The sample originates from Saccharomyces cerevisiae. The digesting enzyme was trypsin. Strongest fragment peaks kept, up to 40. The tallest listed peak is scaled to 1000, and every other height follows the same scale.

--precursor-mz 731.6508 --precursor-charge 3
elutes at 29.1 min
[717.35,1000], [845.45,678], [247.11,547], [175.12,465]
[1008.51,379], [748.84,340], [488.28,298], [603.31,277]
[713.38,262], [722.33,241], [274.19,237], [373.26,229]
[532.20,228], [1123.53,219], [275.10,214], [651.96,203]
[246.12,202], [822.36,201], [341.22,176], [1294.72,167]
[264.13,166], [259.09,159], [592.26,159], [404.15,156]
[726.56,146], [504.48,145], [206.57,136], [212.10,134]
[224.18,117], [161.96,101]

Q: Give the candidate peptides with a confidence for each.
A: QYEEFGDSNDYKNDDVVR, 0.99

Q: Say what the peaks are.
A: 175.12 y1 | 259.09 EE internal | 264.13 a2 | 274.19 y2 | 275.10 b2-NH3 | 373.26 y3 | 404.15 b3-NH3 | 488.28 y4 | 532.20 b4-H2O | 603.31 y5 | 717.35 y6 | 748.84 y13^2 | 822.36 y14^2 | 845.45 y7 | 1008.51 y8 | 1123.53 y9